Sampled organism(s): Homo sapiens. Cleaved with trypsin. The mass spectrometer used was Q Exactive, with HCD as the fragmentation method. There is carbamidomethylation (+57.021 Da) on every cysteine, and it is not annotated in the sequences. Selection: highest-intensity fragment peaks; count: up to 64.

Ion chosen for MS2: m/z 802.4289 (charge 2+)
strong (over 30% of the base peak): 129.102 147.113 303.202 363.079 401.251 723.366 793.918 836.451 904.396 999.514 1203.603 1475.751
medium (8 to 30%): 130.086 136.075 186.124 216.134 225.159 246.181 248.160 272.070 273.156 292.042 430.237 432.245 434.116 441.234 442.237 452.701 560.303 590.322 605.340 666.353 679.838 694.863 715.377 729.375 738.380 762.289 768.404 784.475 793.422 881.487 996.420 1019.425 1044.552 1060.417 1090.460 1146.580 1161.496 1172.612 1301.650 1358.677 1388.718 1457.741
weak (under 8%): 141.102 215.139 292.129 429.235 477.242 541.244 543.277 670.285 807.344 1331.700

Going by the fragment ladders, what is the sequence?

Precursor record: m/z 802.4289 | charge 2+ | neutral mass 1602.843 Da.

The y series is read from the C-terminus and starts from water plus a proton (19.018):
y1 147.113: +128.095 = K
y2 246.181: +99.068 = V
y3 303.202: +57.021 = G
y4 432.245: +129.043 = E
y5 560.303: +128.058 = Q
y6 723.366: +163.063 = Y
y7 836.451: +113.085 = L/I
y8 999.514: +163.063 = Y
y9 1146.580: +147.066 = F
y10 1203.603: +57.023 = G
y11 1331.700: +128.097 = K
y12 1388.718: +57.018 = G
y13 1475.751: +87.033 = S
Difference between MH+ and the last y ion: 128.10 = K

Take a proton (1.007) as the start and read the b series from the N-terminus:
b2 216.134: +215.127 = possibly K + S
b3 273.156: +57.022 = G
b4 401.251: +128.095 = K
b6 605.340: +204.089 = possibly F + G
b7 768.404: +163.064 = Y
b8 881.487: +113.083 = L/I
b9 1044.552: +163.065 = Y
b10 1172.612: +128.060 = Q
b11 1301.650: +129.038 = E
b12 1358.677: +57.027 = G
b13 1457.741: +99.064 = V
Interval from the last b ion to the full peptide (MH+ less H2O): 128.10 = K

Sequence matched: KSGKGFYIYQEGVK (theoretical mass 1602.841 Da). Note that the steps do not separate L from I.

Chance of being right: 99%
Fragment ions: y1 147.113, y2 246.181, y3 303.202, y4 432.245, y5 560.303, y6 723.366, y7 836.451, y8 999.514, y9 1146.580, y10 1203.603, y11 1331.700, y11²⁺ 666.353, y12 1388.718, y12²⁺ 694.863, y13 1475.751, y13²⁺ 738.380, b2 216.134, b3 273.156, b4 401.251, b6 605.340, b7 768.404, b8 881.487, b9 1044.552, b10 1172.612, b11 1301.650, b12 1358.677, b12²⁺ 679.838, b13 1457.741, b13²⁺ 729.375, y1-H2O 129.102, y1-NH3 130.086, y5-NH3 543.277, precursor-H2O²⁺ 793.422, precursor-NH3²⁺ 793.918, int(GK) 186.124, int(YQ) 292.129, Imm-Y 136.075